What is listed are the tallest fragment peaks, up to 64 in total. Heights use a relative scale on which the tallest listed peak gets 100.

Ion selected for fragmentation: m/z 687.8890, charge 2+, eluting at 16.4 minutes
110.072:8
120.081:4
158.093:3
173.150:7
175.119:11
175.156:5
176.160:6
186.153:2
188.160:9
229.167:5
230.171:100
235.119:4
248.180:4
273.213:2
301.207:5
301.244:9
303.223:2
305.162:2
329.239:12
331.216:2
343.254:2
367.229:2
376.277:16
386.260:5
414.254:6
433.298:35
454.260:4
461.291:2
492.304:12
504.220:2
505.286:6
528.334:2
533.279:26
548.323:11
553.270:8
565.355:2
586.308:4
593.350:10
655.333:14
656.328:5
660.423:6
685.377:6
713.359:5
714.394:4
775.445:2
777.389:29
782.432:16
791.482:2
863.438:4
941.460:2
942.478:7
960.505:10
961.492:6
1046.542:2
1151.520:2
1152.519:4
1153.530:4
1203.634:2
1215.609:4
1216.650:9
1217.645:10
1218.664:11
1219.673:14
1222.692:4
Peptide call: [TMT6plex]-VYTPHDGK[TMT6plex]
Chance of being right: 0.90
Alternative assignments: none found
Modifications: a TMT 6/10/11-plex tag on the N-terminus and a TMT 6/10/11-plex tag on K8 | Elemental formula: C57[13C]8H101N13[15N]2O17 | Theoretical neutral mass: 1373.7709 Da | Intensity explained: 45% | Bond coverage: 7 of 7 | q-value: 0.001 | Precursor neutral mass: 1373.763 Da | Stretches of unproven order: none
Assigned peaks:
  376.277 y1+
  433.298 y2+
  548.323 y3+
  685.377 y4+
  782.432 y5+
  1046.542 y7+
  329.239 b1+
  492.304 b2+
  593.350 b3+
  942.478 b6+
  301.244 a1+
  565.355 a3+
  110.072 immonium H
  230.171 whole tag
Further peaks fit a co-eluting peptide: [TMT6plex]-AVQADGQVK[TMT6plex] (2+), giving b3+ 528.334, y4+ 660.423, b5+ 714.394, y5+ 775.445

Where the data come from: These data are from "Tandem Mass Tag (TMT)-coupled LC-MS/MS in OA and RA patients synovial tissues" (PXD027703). Sampled organism(s): Homo sapiens. Sample conditions: run type: fraction series; material: synovial tissue; mixed groups: rheumatoid arthritis pools and osteoarthritis pools; extract: high pH reversed-phase peptide fraction. For digestion, trypsin was used. Spectra were acquired by HCD fragmentation; the instrument was Q Exactive.